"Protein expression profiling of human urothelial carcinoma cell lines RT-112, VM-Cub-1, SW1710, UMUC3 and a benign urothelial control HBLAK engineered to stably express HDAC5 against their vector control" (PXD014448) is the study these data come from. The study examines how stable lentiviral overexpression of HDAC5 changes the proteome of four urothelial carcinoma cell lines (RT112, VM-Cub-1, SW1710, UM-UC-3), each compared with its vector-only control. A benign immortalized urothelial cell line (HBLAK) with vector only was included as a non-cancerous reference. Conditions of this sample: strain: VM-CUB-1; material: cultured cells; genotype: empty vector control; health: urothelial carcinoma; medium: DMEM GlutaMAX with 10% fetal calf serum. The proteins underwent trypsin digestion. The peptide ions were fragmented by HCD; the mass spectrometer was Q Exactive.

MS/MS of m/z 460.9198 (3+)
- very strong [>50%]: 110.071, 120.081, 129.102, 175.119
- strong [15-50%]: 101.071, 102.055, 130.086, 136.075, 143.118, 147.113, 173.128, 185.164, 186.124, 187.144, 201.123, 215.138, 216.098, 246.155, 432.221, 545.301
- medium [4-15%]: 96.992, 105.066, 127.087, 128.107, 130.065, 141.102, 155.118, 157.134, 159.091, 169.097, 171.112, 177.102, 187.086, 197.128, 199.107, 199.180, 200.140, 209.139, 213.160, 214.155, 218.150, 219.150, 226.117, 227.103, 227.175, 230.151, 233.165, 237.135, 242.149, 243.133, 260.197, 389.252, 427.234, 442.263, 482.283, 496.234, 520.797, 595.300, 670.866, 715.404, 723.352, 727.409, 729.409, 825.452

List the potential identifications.
#1 HVGMAVAGLLADAR - 99%

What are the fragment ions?
175.119 y1 | 110.071 imm(H) | 246.155 y2 | 545.301 y5 | 432.221 y4 | 595.300 b6 | 715.404 y7 | 496.234 b5 | 209.139 a2 | 723.352 b8 | 237.135 b2 | 242.149 internal AVA

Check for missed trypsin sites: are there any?
Zero.

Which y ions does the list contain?
y1, y2, y4, y5 and y7.

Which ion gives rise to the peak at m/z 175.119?
The peak at m/z 175.119 belongs to y1, i.e. the last residue (R), charge 1+.

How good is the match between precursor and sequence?
The error is +2.3 ppm relative to the theoretical m/z of 460.9187.